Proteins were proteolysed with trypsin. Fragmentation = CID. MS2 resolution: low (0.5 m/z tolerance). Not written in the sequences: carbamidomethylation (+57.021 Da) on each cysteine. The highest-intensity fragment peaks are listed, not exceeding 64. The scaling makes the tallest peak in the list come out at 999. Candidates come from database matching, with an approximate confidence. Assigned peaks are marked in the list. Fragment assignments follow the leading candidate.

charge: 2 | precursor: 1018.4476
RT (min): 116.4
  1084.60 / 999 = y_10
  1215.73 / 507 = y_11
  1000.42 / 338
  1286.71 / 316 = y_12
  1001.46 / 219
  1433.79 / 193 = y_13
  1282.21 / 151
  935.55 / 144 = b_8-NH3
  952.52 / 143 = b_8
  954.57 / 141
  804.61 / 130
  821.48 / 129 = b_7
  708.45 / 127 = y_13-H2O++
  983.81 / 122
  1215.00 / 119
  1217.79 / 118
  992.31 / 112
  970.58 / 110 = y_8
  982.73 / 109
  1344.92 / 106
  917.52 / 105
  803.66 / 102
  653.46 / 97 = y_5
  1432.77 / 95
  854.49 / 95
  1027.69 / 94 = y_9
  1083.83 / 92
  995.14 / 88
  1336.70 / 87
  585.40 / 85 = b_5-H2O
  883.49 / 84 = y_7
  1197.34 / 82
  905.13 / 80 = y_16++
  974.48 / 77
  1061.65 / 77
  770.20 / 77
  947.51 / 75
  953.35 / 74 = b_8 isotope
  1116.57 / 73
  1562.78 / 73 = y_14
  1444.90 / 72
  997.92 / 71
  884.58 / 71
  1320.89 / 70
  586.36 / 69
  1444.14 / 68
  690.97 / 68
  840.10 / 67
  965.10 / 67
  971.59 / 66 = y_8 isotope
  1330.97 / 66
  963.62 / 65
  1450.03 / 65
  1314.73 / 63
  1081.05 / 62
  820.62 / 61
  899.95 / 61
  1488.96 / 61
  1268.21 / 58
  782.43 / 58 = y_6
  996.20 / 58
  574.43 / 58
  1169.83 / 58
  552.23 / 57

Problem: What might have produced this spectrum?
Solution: LNMDEFAMGGSTETSYFK(+8) [0.99]